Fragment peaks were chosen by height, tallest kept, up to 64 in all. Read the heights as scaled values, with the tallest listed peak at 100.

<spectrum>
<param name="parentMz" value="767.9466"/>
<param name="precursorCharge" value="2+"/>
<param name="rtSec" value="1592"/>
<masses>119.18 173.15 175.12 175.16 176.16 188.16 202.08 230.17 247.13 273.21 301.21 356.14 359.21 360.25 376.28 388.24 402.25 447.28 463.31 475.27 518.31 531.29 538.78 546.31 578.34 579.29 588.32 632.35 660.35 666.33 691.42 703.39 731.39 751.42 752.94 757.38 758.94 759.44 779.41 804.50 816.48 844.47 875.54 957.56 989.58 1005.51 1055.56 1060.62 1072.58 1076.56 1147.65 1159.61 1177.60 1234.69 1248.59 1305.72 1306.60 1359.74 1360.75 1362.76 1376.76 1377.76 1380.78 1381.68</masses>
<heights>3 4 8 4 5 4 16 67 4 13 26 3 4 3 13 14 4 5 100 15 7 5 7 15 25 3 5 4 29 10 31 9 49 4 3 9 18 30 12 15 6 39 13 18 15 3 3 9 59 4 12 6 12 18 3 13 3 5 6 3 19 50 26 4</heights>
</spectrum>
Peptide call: (+229.16)-ASSANAIIDSK(+229.16) (50%); else (+229.16)-ASSANALIDSK(+229.16) (50%)
Neutral mass: 1533.879 Da
Annotated peaks, assuming the first:
* 230.17 = whole tag
* 273.21 = a1
* 301.21 = b1
* 360.25 = a2
* 376.28 = y1
* 388.24 = b2
* 447.28 = a3
* 463.31 = y2
* 475.27 = b3
* 518.31 = a4
* 546.31 = b4
* 578.34 = y3
* 632.35 = a5
* 660.35 = b5
* 691.42 = y4
* 703.39 = a6
* 731.39 = b6
* 758.94 = p-18(2+)
* 759.44 = p-17(2+)
* 804.50 = y5
* 816.48 = a7
* 844.47 = b7
* 875.54 = y6
* 957.56 = b8
* 989.58 = y7
* 1055.56 = b9-17
* 1060.62 = y8
* 1072.58 = b9
* 1147.65 = y9
* 1159.61 = b10
* 1234.69 = y10

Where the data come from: The sample under study is from Chryseobacterium sp. P567. Conditions of this sample: strain: WX1; material: cells; time: 24 h; medium: doxycycline degradation medium. Protein cleavage by trypsin. Mass spectrometer Orbitrap Exploris 480, fragmentation HCD.